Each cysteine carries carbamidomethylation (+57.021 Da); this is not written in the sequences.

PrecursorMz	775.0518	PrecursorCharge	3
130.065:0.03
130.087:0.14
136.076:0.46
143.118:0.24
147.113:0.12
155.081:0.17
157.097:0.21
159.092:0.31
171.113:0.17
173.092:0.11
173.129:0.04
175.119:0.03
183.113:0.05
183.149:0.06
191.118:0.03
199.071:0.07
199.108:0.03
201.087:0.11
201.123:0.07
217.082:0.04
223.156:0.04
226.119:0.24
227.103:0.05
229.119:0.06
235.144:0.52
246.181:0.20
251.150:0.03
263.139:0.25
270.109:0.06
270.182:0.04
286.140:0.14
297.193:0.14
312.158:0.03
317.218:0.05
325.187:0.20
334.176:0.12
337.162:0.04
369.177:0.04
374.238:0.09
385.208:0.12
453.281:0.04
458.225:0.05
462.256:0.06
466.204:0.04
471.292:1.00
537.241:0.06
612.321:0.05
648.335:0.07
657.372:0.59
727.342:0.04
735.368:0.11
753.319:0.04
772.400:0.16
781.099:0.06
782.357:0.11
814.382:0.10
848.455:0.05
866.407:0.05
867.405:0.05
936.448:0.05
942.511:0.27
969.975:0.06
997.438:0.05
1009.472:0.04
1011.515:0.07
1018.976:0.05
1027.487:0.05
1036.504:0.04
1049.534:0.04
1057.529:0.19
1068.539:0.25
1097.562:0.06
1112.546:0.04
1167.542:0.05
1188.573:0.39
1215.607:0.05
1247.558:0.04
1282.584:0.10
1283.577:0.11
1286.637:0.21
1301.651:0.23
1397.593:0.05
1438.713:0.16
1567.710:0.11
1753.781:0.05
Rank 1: VGLDTAEAQHLMDGLDWPGAVK - confident, 99%
PTMs: none | Calculated mass: 2322.1314 Da | Cleavages seen: 16 of 21 | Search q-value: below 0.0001 | Protein match: Protein usf (KK1_034955, A0A151RM14) | Precursor neutral mass: 2322.134 Da
Matched peaks:
| m/z | ion |
|---|---|
| 471.292 | y5 |
| 657.372 | y6 |
| 1188.573 | y11 |
| 159.092 | immonium W |
| 942.511 | y9 |
| 143.118 | internal-GL-CO |
| 226.119 | internal-PGA |
| 1301.651 | y12 |
| 157.097 | b2 |
| 246.181 | y2 |
| 325.187 | internal-PGAV |
| 1057.529 | y10 |
| 155.081 | internal-PG |
| 171.113 | internal-GL |
| 772.400 | y7 |
| 1438.713 | y13 |
| 286.140 | internal-GLD |
| 130.087 | y1-NH3 |
| 385.208 | b4 |
| 147.113 | y1 |
| 173.092 | internal-TA |
| 201.087 | internal-AE |
| 374.238 | y4 |
| 201.123 | internal-LD-CO |
| 199.071 | internal-DT-H2O |
| 229.119 | internal-LD |
| 969.975 | y18²⁺ |
| 1027.487 | y19²⁺ |
| 1018.976 | y19-NH3²⁺ |
| 317.218 | y3 |
| 1112.546 | y21²⁺ |
| 270.182 | b3 |
| 217.082 | internal-DT |
| 223.156 | internal-HL-CO |
| 337.162 | internal-AQH |
| 466.204 | internal-EAQH |
| 251.150 | internal-HL |

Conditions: The sample under study is from Cajanus cajan. The sample: material: leaf. Enzyme: trypsin. Instrument for these spectra: Q Exactive HF.